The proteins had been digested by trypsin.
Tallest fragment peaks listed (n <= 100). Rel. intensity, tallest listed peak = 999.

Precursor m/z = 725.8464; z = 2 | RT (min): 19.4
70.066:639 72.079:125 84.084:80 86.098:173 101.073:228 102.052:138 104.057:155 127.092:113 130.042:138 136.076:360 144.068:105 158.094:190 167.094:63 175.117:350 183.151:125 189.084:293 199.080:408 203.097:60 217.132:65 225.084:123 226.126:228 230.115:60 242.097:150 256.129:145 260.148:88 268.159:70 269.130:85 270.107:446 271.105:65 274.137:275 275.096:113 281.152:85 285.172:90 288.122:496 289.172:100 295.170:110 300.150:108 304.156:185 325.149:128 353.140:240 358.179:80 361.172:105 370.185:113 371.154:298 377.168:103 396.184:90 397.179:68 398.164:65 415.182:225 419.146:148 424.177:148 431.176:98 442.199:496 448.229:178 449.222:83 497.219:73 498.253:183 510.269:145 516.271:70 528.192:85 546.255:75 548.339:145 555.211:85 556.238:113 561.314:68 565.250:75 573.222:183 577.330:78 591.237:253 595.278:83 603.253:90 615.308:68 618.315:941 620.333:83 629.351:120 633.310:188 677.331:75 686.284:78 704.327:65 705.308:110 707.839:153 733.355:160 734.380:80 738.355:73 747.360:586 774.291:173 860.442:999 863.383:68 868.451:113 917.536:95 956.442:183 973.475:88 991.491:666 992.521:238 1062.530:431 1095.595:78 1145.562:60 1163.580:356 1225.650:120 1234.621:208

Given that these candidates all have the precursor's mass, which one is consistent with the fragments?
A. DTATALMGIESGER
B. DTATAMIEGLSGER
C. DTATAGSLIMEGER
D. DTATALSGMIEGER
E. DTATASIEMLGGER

DTATAMIEGLSGER, listed as B.

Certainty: 0.99
Explained peaks:
- L/I immonium, 86.098
- E immonium, 102.052
- y1-NH3, 158.094
- y1, 175.117
- a2, 189.084
- internal-TAT-H2O, 256.129
- b3-H2O, 270.107
- internal-TAT, 274.137
- b3, 288.122
- internal-IEG, 300.150
- y2, 304.156
- y3, 361.172
- b4-H2O, 371.154
- y4-NH3, 431.176
- b5-H2O, 442.199
- y4, 448.229
- y5, 561.314
- b6-H2O, 573.222
- b6, 591.237
- y6, 618.315
- b7, 704.327
- y7, 747.360
- y8, 860.442
- y9-H2O, 973.475
- y9, 991.491
- y10, 1062.530
- y11-H2O, 1145.562
- y11, 1163.580
- y12, 1234.621